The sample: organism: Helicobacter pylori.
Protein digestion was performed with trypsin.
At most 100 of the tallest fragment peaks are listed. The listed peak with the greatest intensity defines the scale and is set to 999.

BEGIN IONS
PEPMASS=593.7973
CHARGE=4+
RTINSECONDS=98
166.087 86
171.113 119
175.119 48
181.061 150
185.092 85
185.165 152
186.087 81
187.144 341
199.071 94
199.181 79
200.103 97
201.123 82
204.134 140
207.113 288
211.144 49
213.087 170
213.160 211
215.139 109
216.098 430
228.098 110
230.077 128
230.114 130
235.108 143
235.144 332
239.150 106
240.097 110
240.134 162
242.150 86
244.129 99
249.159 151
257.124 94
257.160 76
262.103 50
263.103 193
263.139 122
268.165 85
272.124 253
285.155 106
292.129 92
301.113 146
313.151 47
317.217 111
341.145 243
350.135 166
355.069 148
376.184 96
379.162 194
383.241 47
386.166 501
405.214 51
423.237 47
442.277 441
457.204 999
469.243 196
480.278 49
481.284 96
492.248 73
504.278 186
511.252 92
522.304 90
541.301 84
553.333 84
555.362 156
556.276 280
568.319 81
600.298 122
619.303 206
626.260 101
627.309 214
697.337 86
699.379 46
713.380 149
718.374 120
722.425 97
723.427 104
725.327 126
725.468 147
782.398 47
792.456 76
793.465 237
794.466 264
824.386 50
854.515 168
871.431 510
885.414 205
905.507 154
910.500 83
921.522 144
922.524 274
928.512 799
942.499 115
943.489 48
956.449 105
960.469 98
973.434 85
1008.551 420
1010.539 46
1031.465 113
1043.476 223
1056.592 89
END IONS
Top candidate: (+57.02)-VDNAVASFDPDQKPIVDKNDK
Match confidence: more likely than not
Precursor neutral mass: 2371.160 Da
Peak labels:
376.18,y3
504.28,y4
619.30,y5
718.37,y6
928.51,y8
1056.59,y9
272.12,b2
386.17,b3
457.20,b4
556.28,b5
627.31,b6
910.50,y8-H2O
244.13,a2
242.15,int AVA
285.16,int NAV
301.11,int DNA
341.15,int PDQ
350.14,int SFD
405.21,int VASF
469.24,int PDQK
553.33,int PIVDK